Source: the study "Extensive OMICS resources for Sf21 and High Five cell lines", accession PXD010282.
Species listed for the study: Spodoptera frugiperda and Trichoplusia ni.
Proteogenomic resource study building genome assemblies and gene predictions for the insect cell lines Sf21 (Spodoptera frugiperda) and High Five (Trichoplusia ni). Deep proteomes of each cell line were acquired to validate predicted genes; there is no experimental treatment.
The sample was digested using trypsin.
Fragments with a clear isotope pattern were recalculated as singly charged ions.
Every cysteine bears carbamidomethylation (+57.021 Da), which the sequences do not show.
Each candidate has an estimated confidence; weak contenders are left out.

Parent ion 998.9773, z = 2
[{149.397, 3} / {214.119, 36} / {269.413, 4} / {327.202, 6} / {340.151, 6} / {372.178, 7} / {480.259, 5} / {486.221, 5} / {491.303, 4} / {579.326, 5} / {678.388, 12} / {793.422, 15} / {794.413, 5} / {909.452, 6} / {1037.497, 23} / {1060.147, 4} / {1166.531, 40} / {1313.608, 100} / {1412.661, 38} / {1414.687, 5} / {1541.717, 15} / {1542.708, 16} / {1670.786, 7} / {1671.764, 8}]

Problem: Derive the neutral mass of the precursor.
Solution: The neutral mass is 1995.940 Da, from (m/z − 1.00728) × 2.

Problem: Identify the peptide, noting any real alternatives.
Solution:
- VNIEEVFEEDDVVASFR (prob. 0.99)

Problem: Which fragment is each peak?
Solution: y4 = 480.26, y5 = 579.33, y6 = 678.39, y7 = 793.42, y9 = 1037.50, y10 = 1166.53, y11 = 1313.61, y12 = 1412.66, y13 = 1541.72, y14 = 1670.79, b2 = 214.12, b3 = 327.20, internal IEE = 372.18, internal NIEE = 486.22, y13 iso1 = 1542.71

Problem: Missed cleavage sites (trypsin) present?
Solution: None.

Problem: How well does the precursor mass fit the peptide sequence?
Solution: Taking 998.9786 as the calculated m/z, the error equals -1.3 ppm.

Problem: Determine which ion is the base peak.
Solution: The signal at m/z 1313.608 is annotated y11: the last 11 residues (FEEDDVVASFR), charge 1+.

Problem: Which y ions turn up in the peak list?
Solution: y4, y5, y6, y7, y9, y10, y11, y12, y13 and y14.